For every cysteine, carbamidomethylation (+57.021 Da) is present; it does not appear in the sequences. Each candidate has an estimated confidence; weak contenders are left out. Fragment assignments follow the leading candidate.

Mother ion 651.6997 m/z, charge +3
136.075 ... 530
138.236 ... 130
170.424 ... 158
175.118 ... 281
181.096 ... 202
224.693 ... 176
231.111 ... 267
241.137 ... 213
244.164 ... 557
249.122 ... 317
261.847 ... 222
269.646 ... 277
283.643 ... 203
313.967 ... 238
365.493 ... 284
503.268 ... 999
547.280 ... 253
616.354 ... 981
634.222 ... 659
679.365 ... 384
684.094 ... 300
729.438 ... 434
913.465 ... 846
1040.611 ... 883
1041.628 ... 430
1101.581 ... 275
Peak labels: 175.118 [y1], 503.268 [y4], 616.354 [y5], 729.438 [y6], 1040.611 [y9], 283.643 [b4++], 679.365 [b5], 913.465 [b7], 547.280 [b9-H2O++], 136.075 [imm(Y)]
First choice: (fo)-RHPFLYAPTILLWAAR (confidence 35%)
Observed mass: 1952.077 Da

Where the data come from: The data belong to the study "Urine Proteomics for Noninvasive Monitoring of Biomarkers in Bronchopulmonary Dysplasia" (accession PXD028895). This one is from Homo sapiens. Proteins were digested with trypsin. The mass spectrometer used was Q Exactive, with HCD as the fragmentation method.